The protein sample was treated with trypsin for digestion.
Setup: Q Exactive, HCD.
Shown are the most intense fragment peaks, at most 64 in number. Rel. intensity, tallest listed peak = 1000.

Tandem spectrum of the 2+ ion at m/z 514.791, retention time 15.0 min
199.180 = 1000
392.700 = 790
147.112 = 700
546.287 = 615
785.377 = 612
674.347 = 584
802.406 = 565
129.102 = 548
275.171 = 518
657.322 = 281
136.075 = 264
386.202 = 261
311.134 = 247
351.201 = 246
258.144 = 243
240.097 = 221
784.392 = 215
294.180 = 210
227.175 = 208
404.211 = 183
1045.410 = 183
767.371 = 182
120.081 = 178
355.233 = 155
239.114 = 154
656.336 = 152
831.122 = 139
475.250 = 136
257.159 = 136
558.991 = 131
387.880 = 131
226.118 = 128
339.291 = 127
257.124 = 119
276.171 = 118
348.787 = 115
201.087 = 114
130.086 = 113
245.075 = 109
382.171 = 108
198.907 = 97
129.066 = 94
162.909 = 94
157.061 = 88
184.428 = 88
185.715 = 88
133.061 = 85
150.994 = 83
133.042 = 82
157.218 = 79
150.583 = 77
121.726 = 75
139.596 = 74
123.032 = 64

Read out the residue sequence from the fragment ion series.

The precursor appears at m/z 514.791 with charge 2+; its neutral mass is 1027.567 Da.

In the y series, reading runs from the C-terminus and begins at water plus a proton (19.018):
y1 147.112: +128.094 = K
y2 275.171: +128.059 = Q
y3 404.211: +129.040 = E
y4 475.250: +71.039 = A
y5 546.287: +71.037 = A
y6 674.347: +128.060 = Q
y7 802.406: +128.059 = Q
Gap between the last y ion and the whole peptide (MH+): 226.17 = a gap consistent with L/I + L/I

b ladder, read from the N-terminal end, beginning with a proton (1.007):
b2 227.175: +226.168 = a gap consistent with L/I + L/I
b3 355.233: +128.058 = Q

Result: [gap 226.168]QQAAEQK, incomplete where a mass is shown.

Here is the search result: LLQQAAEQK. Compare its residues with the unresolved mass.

226.168: LL, 226.168 by calculation
The peptide's calculated mass is 1027.566 Da.

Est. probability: 99%
Marked peaks: 199.180: a2 | 392.700: y7-H2O 2+ | 147.112: y1 | 546.287: y5 | 785.377: y7-NH3 | 674.347: y6 | 802.406: y7 | 129.102: y1-H2O | 275.171: y2 | 657.322: y6-NH3 | 386.202: y3-H2O | 258.144: y2-NH3 | 784.392: y7-H2O | 227.175: b2 | 404.211: y3 | 355.233: b3 | 656.336: y6-H2O | 475.250: y4 | 257.159: y2-H2O | 257.124: internal QQ | 201.087: internal AE | 130.086: y1-NH3